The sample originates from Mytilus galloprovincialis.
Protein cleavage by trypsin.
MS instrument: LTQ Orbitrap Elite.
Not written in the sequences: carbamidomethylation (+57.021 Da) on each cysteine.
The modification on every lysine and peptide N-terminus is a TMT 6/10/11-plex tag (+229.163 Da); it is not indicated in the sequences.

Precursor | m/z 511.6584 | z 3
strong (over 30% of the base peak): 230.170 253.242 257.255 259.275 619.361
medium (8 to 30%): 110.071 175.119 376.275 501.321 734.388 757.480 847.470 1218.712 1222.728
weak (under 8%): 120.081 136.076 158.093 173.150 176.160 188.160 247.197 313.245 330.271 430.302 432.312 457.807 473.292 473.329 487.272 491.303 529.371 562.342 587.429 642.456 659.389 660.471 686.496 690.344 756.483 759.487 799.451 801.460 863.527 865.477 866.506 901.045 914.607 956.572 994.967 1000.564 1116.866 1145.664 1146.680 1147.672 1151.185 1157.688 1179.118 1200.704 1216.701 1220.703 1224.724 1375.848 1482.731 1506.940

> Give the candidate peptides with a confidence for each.
KVIN(+0.98)GADK [0.99]

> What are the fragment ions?
* 230.170 = tag ion
* 619.361 = y4
* 734.388 = y5
* 376.275 = y1
* 847.470 = y6
* 587.429 = b1
* 914.607 = b4
* 457.807 = b4(2+)
* 491.303 = y2
* 1157.688 = b7
* 562.342 = y3
* 686.496 = b2
* 473.292 = y2-H2O

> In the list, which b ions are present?
b1, b2, b4 and b7.

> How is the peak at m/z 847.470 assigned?
It is y6 at m/z 847.470: the last 6 residues (INGADK), charge 1+.

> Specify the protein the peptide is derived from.
Uncharacterized protein (MGAL_10B077567, A0A8B6HIV7), residues 518 to 525.